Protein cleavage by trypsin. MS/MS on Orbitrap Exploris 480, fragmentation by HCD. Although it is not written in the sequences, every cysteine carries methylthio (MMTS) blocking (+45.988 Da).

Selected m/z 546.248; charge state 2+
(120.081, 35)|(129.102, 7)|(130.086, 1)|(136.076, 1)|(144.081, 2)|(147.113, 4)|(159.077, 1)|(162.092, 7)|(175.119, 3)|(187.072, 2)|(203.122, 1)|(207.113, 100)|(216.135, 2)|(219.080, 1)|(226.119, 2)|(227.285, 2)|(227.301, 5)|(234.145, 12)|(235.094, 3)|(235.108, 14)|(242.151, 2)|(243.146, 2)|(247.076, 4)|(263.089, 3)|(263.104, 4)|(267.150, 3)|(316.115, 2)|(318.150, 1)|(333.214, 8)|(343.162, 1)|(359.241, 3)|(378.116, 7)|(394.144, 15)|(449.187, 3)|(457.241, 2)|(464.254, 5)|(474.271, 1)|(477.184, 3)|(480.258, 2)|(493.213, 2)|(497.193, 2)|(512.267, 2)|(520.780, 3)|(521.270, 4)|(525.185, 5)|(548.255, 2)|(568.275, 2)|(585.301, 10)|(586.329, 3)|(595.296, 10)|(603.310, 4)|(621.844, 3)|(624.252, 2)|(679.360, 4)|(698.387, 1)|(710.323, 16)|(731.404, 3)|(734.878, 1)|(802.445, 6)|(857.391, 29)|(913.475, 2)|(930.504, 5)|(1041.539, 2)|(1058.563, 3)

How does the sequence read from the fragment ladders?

The precursor sits at m/z 546.248 with charge 2+, so the neutral mass is 1090.481 Da.

Take water plus a proton (19.018) as the start and read the y series from the C-terminus:
y1 147.113: +128.095 = K
y2 234.145: +87.032 = S
y3 333.214: +99.069 = V
y4 464.254: +131.040 = M
y5 595.296: +131.042 = M
y6 710.323: +115.027 = D
y7 857.391: +147.068 = F
From the last y ion to the intact peptide (MH+): 234.10 = a gap, perhaps A + Y, or F + S, or H + P

Result: [234.10]FDMMVSK, incomplete where a mass is shown.

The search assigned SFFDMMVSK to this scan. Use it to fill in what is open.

The gap of 234.10 is SF, calculated 234.100.
Calculated mass 1090.483 Da; observed 1090.481 Da.

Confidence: confident
Matched peaks:
147.113: y_1
234.145: y_2
333.214: y_3
464.254: y_4
595.296: y_5
710.323: y_6
857.391: y_7
235.108: b_2
129.102: y_1-H2O
130.086: y_1-NH3
216.135: y_2-H2O
207.113: a_2
219.080: DM-CO internal
235.094: MM-CO internal
247.076: DM internal
263.089: MM internal
263.104: FD internal
318.150: MVS internal
378.116: DMM internal
394.144: FDM internal
449.187: MMVS internal
477.184: DMMV internal
525.185: FDMM internal
120.081: imm. F